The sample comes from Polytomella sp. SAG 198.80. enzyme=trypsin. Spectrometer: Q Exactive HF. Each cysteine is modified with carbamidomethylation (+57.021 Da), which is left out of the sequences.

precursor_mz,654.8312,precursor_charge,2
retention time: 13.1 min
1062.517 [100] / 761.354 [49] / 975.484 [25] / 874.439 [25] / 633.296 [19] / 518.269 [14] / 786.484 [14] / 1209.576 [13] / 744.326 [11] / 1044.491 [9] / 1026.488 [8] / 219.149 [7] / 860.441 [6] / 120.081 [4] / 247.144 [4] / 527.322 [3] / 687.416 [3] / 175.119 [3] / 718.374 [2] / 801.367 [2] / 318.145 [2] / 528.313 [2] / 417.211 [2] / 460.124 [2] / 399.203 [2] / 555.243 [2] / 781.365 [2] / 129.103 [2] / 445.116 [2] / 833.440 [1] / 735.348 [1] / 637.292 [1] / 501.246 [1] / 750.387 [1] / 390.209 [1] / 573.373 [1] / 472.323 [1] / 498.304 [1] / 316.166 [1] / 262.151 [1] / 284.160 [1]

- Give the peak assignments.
  y1 +R: 175.12
y2 +S: 262.15
y3 +Q: 390.21
y4 +Q: 518.27
y5 +D: 633.30
y6 +Q: 761.35
y7 +I: 874.44
y8 +T: 975.48
y9 +S: 1062.52
y10 +F: 1209.58
b2 +VF: 247.14
y4-NH3: 501.25
y6-NH3: 744.33
b3-H2O: 316.17
b4-H2O: 417.21
a2: 219.15
F immonium: 120.08

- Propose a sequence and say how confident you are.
  VFSTIQDQQSR [99%]